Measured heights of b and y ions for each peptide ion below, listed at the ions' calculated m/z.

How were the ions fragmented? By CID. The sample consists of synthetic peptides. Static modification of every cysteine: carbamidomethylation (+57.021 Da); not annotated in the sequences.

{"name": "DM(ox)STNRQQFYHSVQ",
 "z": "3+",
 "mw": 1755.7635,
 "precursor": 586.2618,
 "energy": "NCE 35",
 "x": [246.145, 263.070, 317.153, 333.177, 350.102, 361.150, 390.687, 425.180, 451.149, 454.717, 470.236, 489.209, 518.746, 562.743, 565.192, 596.797, 633.299, 644.275, 653.818, 704.342, 712.804, 721.293, 747.858, 756.320, 780.367, 805.854, 821.376, 849.352, 908.426, 977.411, 1036.485, 1124.479, 1287.542],
 "h": [5, 9, 1, 1, 2, 1, 1, 3, 1, 1, 2, 8, 1, 9, 19, 3, 6, 1, 5, 17, 4, 2, 100, 9, 12, 57, 1, 2, 2, 1, 1, 1, 1],
 "ann": ["y2", "b2", "y5^2", "y3", "b3", "b6^2", "y6^2", "b7^2", "b4", "y7^2", "y4", "b8^2", "y8^2", "b9^2", "b5", "y9^2", "y5", "b10^2", "y10^2", "y11^2", "b11^2", "b6", "y12^2", "b12^2", "y6", "b13^2", "y13^2", "b7", "y7", "b8", "y8", "b9", "b10"]}

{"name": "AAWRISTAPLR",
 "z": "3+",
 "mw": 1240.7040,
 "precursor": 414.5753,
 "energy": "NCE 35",
 "x": [143.081, 175.119, 193.132, 228.650, 243.135, 279.174, 288.203, 299.677, 322.690, 329.161, 343.193, 379.232, 385.256, 393.716, 429.235, 456.293, 457.283, 477.761, 485.262, 534.303, 550.322, 557.341, 585.841, 598.346, 644.373, 685.378, 757.457, 786.426, 857.463],
 "h": [7, 1, 4, 2, 1, 2, 1, 3, 1, 3, 11, 2, 24, 3, 6, 6, 6, 1, 1, 1, 100, 10, 7, 2, 2, 2, 1, 2, 1],
 "ann": ["b2", "y1", "y3^2", "y4^2", "b4^2", "y5^2", "y2", "b5^2", "y6^2", "b3", "b6^2", "y7^2", "y3", "b7^2", "b8^2", "y4", "y8^2", "b9^2", "b4", "b10^2", "y9^2", "y5", "y10^2", "b5", "y6", "b6", "y7", "b7", "b8"]}

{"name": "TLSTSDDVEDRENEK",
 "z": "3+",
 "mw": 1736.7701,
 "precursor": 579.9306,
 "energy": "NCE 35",
 "x": [215.139, 260.124, 276.155, 302.171, 338.175, 390.198, 395.688, 403.219, 460.209, 490.251, 509.744, 567.257, 605.278, 610.276, 624.771, 668.287, 718.810, 720.305, 762.326, 790.369, 796.340, 818.868, 819.373, 919.412, 948.416, 1018.480, 1063.443, 1219.544, 1248.534],
 "h": [8, 1, 3, 1, 1, 2, 4, 1, 2, 1, 5, 1, 1, 1, 1, 4, 7, 1, 100, 6, 1, 1, 1, 1, 1, 1, 1, 1, 1],
 "ann": ["b2", "y4^2", "y2", "b3", "y5^2", "y3", "y6^2", "b4", "y7^2", "b5", "y8^2", "y9^2", "b6", "b11^2", "y10^2", "y11^2", "y12^2", "b7", "y13^2", "y6", "b14^2", "y14^2", "b8", "y7", "b9", "y8", "b10", "b11", "y10"]}

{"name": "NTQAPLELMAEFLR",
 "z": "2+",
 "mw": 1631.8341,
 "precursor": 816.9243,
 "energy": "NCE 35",
 "x": [288.203, 344.156, 415.194, 435.271, 440.241, 512.246, 564.314, 609.831, 625.330, 635.351, 645.350, 709.379, 754.373, 759.903, 766.392, 867.457, 879.476, 998.498, 1008.518, 1069.535, 1121.602, 1198.577, 1218.655, 1289.692, 1345.646, 1417.751, 1458.730],
 "h": [4, 8, 27, 7, 2, 3, 11, 2, 5, 11, 8, 19, 4, 13, 14, 6, 13, 2, 7, 8, 1, 7, 100, 25, 8, 6, 9],
 "ann": ["y2", "b3", "b4", "y3", "y7^2", "b5", "y4", "y10^2", "b6", "y5", "y11^2", "y12^2", "b7", "y13^2", "y6", "b8", "y7", "b9", "y8", "b10", "y9", "b11", "y10", "y11", "b12", "y12", "b13"]}

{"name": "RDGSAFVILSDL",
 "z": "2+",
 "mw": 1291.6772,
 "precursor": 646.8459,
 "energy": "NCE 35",
 "x": [247.129, 272.135, 329.157, 334.161, 367.185, 416.189, 423.727, 447.245, 480.269, 487.226, 523.785, 560.329, 581.299, 634.294, 659.397, 733.363, 806.466, 846.447, 877.503, 959.531, 964.535, 1021.556, 1046.563, 1161.590],
 "h": [11, 1, 1, 18, 2, 2, 20, 40, 46, 6, 25, 40, 100, 11, 5, 53, 3, 81, 2, 49, 1, 1, 16, 6],
 "ann": ["y2", "b2", "b3", "y3", "b7^2", "b4", "b8^2", "y4", "b9^2", "b5", "b10^2", "y5", "b11^2", "b6", "y6", "b7", "y7", "b8", "y8", "b9", "y9", "y10", "b10", "b11"]}

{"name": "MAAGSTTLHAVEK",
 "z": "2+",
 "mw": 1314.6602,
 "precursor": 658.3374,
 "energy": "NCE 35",
 "x": [203.085, 274.122, 276.155, 331.143, 375.224, 399.229, 418.175, 446.261, 471.229, 493.269, 519.223, 521.780, 557.299, 583.320, 585.285, 592.817, 620.271, 696.404, 733.355, 797.452, 870.414, 898.499, 941.451, 985.531, 1040.519, 1042.553, 1113.590, 1169.562, 1184.627],
 "h": [5, 12, 10, 4, 8, 9, 4, 25, 2, 14, 1, 19, 100, 53, 5, 36, 6, 15, 3, 26, 15, 29, 12, 18, 19, 24, 24, 19, 4],
 "ann": ["b2", "b3", "y2", "b4", "y3", "y7^2", "b5", "y4", "b10^2", "y9^2", "b6", "y10^2", "y11^2", "y5", "b12^2", "y12^2", "b7", "y6", "b8", "y7", "b9", "y8", "b10", "y9", "b11", "y10", "y11", "b12", "y12"]}

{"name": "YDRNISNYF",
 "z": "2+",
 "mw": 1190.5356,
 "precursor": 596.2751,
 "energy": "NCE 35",
 "x": [275.124, 279.098, 329.150, 375.182, 432.204, 435.199, 443.193, 457.230, 513.736, 514.743, 530.225, 549.242, 643.309, 662.326, 749.358, 757.352, 863.401, 913.453, 1026.464, 1028.480],
 "h": [1, 5, 60, 1, 9, 6, 8, 6, 100, 3, 23, 3, 3, 52, 27, 1, 87, 12, 34, 2],
 "ann": ["b4^2", "b2", "y2", "b6^2", "b7^2", "b3", "y3", "y7^2", "b8^2", "y8^2", "y4", "b4", "y5", "b5", "b6", "y6", "b7", "y7", "b8", "y8"]}

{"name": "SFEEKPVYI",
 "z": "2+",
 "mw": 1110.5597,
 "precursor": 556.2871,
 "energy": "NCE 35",
 "x": [235.108, 295.165, 310.194, 311.148, 359.674, 364.150, 374.716, 394.234, 409.208, 439.237, 490.740, 491.286, 493.193, 512.771, 619.381, 621.288, 718.341, 748.424, 817.409, 877.467, 980.472, 1024.535],
 "h": [42, 51, 1, 1, 1, 14, 1, 1, 1, 13, 82, 82, 23, 5, 21, 9, 2, 38, 75, 100, 94, 1],
 "ann": ["b2", "y2", "y5^2", "b5^2", "b6^2", "b3", "y6^2", "y3", "b7^2", "y7^2", "b8^2", "y4", "b4", "y8^2", "y5", "b5", "b6", "y6", "b7", "y7", "b8", "y8"]}

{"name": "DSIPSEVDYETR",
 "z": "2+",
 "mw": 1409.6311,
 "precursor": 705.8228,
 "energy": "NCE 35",
 "x": [203.066, 276.167, 316.150, 405.209, 413.203, 456.209, 500.235, 548.251, 568.273, 604.793, 629.278, 648.309, 683.299, 728.346, 782.368, 843.373, 911.411, 998.443, 1006.436, 1095.495, 1135.479, 1208.579, 1236.527, 1295.611],
 "h": [1, 1, 3, 2, 2, 1, 1, 100, 2, 10, 2, 1, 8, 1, 5, 1, 2, 2, 1, 52, 1, 1, 1, 1],
 "ann": ["b2", "y2", "b3", "y3", "b4", "y7^2", "b5", "y9^2", "y4", "y10^2", "b6", "y11^2", "y5", "b7", "y6", "b8", "y7", "y8", "b9", "y9", "b10", "y10", "b11", "y11"]}